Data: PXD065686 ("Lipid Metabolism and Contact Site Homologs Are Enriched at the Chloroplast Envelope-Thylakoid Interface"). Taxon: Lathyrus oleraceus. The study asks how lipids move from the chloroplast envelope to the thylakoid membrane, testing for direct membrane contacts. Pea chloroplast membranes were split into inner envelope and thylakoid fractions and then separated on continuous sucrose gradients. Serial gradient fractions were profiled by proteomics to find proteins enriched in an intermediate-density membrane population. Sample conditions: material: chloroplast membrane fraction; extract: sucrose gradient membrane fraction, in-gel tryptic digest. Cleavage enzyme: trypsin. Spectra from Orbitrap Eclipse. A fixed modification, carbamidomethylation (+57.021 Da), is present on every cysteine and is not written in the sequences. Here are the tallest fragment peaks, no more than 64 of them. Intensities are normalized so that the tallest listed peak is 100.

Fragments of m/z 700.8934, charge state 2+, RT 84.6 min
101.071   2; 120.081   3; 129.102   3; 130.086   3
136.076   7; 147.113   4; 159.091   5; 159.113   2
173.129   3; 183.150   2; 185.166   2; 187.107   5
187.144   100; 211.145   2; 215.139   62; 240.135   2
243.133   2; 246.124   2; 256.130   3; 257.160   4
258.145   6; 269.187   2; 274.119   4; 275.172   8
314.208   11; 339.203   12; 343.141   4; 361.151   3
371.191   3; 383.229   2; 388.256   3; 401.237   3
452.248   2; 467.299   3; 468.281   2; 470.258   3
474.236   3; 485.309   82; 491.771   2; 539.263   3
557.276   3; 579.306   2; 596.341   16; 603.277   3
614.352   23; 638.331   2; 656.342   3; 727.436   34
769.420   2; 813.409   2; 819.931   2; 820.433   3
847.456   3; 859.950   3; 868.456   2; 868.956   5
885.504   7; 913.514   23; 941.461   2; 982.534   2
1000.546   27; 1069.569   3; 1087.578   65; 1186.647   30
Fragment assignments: a2 187.144 | y4 485.309 | y9 1087.578 | b2 215.139 | y6 727.436 | y10 1186.647 | y8 1000.546 | y7 913.514 | y5 614.352 | y5-H2O 596.341 | int. PLQ 339.203 | b3 314.208 | y2 275.172 | y2-NH3 258.145 | int. VS 187.107 | imm W 159.091 | y2-H2O 257.160 | int. SSW-H2O 343.141 | y1 147.113 | int. SW 274.119 | y9-H2O 1069.569 | y1-H2O 129.102 | int. SSW 361.151 | b5-H2O 470.258 | b6-H2O 656.342 | y4-H2O 467.299 | int. SSWI 474.236 | b4 401.237 | y3 388.256 | y1-NH3 130.086 | y4-NH3 468.281 | int. SW-CO 246.124 | int. PL-CO 183.150 | int. VS-CO 159.113 | int. PL 211.145 | b7-H2O 769.420 | int. IE 243.133 | y8-H2O++ 491.771 | b4-H2O 383.229 | y8-H2O 982.534 | imm Q 101.071
First choice: TLVSSWIEPLQK
Est. probability: 0.99
Elemental formula: C65H105N15O19
Calculated monoisotopic mass: 1399.7711 Da
Precursor mass error: +0.8 ppm
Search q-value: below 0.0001
Stretches of unproven order: T1-L2